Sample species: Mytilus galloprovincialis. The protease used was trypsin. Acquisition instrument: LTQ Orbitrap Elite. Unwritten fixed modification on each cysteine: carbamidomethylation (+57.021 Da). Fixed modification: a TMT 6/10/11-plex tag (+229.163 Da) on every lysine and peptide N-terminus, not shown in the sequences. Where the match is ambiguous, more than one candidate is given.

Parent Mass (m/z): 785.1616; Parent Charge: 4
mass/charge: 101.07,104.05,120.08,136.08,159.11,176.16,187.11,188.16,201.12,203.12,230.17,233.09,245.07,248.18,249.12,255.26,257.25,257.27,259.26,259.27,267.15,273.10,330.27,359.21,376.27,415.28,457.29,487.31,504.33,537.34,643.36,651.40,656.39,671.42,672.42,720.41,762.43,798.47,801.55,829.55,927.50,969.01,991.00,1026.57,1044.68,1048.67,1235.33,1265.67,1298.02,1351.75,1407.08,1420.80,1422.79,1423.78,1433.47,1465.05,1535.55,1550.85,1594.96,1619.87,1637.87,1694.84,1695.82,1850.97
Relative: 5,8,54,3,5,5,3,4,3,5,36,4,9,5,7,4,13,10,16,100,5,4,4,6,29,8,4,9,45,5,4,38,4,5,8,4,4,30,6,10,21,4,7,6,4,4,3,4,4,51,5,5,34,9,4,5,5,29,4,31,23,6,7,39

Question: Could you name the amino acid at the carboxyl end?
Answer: Residue: lysine (K).

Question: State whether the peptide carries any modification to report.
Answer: No, none.

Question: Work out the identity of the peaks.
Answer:
376.27: y1 +K
504.33: y2 +Q
651.40: y3 +F
798.47: y4 +F
927.50: y5 +E
1026.57: y6 +V
359.21: b1 +E
829.55: b3 +LK
415.28: b3++
537.34: b5++ +PF
1351.75: b7 +YD
1422.79: b8 +A
1550.85: b9 +Q
1637.87: b10 +S
991.00: b13++ +VDE
487.31: y2-NH3
1619.87: b10-H2O
801.55: a3
159.11: int SV-CO
187.11: int SV
245.07: int DE
101.07: imm Q
104.05: imm M
120.08: imm F
136.08: imm Y
230.17: intact tag

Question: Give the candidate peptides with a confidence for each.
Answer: {"ELKPFYDAQSVDEMVEFFQK": "99%"}